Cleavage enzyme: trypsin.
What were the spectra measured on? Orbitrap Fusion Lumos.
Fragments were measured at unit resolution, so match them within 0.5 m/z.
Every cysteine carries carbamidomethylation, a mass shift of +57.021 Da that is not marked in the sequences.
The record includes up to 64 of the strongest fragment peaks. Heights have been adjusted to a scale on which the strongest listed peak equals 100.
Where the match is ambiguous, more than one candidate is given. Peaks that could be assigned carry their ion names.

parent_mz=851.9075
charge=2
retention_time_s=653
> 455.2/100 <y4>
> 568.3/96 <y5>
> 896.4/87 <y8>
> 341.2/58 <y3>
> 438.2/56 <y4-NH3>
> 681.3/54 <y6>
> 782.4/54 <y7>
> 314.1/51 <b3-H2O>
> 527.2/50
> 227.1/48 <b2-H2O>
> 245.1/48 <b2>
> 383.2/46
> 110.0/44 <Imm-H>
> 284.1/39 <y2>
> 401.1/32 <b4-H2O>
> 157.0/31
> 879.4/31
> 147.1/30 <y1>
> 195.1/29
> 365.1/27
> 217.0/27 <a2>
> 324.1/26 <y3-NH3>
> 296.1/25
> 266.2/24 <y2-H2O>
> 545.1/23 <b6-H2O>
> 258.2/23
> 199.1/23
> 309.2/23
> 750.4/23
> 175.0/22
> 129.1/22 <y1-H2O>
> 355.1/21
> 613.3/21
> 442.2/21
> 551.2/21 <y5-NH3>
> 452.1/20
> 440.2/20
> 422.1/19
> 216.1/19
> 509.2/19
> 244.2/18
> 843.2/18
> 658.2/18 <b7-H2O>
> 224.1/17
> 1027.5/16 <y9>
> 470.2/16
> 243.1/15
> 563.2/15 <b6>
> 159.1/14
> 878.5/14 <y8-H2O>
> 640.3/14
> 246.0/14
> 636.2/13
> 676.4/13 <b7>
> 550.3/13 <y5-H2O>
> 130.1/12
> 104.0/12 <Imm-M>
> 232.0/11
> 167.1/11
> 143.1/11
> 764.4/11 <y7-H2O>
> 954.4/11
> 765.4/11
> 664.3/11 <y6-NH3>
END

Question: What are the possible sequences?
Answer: EDSSSGLMNTLLNGHK
Confidence: firm

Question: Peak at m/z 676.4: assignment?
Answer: m/z 676.4 is labelled b7, which refers to the first 7 residues (EDSSSGL), charge 1+.